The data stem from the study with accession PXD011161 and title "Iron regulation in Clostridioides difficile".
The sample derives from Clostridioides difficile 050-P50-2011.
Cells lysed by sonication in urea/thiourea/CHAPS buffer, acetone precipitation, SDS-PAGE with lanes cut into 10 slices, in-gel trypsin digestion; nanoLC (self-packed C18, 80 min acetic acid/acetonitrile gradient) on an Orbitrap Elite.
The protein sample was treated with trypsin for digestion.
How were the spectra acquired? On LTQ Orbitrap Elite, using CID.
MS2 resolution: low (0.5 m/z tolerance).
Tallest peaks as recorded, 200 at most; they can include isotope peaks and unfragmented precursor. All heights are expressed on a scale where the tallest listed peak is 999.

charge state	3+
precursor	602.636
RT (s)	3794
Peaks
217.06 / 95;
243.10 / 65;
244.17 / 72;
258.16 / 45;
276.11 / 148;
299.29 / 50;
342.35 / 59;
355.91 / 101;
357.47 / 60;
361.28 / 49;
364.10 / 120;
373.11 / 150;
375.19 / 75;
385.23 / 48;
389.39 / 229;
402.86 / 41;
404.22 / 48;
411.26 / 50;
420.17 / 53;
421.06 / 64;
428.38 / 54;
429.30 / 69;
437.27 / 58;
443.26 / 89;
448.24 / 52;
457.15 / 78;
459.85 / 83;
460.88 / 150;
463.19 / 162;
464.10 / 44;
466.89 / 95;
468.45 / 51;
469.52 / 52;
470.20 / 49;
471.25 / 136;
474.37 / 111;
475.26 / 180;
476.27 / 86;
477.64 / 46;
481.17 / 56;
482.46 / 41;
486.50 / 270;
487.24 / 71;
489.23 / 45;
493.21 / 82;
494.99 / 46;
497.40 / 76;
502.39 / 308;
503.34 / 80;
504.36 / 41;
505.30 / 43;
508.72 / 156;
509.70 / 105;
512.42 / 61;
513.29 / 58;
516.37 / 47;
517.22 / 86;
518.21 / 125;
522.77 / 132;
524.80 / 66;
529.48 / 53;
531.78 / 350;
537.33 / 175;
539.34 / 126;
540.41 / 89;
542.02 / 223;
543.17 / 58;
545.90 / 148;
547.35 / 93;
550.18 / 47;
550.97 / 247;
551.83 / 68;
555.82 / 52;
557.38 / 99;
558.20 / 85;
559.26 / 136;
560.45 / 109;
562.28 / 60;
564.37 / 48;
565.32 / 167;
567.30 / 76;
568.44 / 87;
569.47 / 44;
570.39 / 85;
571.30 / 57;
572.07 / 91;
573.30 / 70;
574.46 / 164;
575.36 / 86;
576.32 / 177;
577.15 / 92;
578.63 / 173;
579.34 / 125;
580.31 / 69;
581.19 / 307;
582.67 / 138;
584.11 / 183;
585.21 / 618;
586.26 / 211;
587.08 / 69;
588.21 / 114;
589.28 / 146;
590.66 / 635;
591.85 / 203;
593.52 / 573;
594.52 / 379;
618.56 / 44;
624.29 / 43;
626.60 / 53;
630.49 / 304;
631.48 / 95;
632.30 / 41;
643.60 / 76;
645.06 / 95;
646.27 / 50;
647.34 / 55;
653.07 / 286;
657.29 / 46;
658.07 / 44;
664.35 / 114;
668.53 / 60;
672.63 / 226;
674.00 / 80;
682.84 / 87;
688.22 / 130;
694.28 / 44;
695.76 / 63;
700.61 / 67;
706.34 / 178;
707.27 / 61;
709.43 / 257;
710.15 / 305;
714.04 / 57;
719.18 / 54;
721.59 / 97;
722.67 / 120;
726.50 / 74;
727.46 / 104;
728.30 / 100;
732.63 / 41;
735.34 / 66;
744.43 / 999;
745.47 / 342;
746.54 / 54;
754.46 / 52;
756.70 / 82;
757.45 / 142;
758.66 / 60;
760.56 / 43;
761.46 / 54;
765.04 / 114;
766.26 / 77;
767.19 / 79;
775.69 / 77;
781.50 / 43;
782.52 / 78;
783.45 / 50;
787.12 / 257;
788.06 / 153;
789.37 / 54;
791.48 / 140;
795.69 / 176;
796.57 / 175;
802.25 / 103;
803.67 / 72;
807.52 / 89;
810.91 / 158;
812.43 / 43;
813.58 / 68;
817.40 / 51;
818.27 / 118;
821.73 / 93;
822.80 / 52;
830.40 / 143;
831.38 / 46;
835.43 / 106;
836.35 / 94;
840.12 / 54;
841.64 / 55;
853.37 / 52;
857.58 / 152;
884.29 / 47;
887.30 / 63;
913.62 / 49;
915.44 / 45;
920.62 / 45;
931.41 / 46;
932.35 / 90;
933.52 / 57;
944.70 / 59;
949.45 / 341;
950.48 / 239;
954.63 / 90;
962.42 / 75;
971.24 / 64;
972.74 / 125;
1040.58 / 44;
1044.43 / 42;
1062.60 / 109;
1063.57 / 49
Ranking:
* TDFVNEENINQIIEK (99%)
Modified residues: none
Elemental formula: C78H124N20O29
Share of listed intensity explained: 29%
Backbone bonds with an ion: 12 of 14
Precursor neutral mass: 1804.886 Da
Order not fixed by the main ion series: T1-D2, N5-E6
Fragment matches: 276.11: y2 +EK | 389.39: y3 +I | 502.39: y4 +I | 630.49: y5 +Q | 744.43: y6 +N | 857.58: y7 +I | 486.50: y8^2+ +N | 550.97: y9^2+ +E | 672.63: y11^2+ +NE | 795.69: y13^2+ +FV | 217.06: b2 +TD | 364.10: b3 +F | 463.19: b4 +V | 706.34: b6 +NE | 835.43: b7 +E | 949.45: b8 +N | 475.26: b8^2+ | 1062.60: b9 +I | 531.78: b9^2+ | 653.07: b11^2+ +NQ | 709.43: b12^2+ +I | 830.40: b14^2+ +IE | 727.46: y6-NH3 | 559.26: b5-H2O | 464.10: b4 iso1 | 503.34: y4 iso1 | 631.48: y5 iso1 | 707.27: b6 iso1 | 745.47: y6 iso1 | 950.48: b8 iso1 | 1063.57: b9 iso1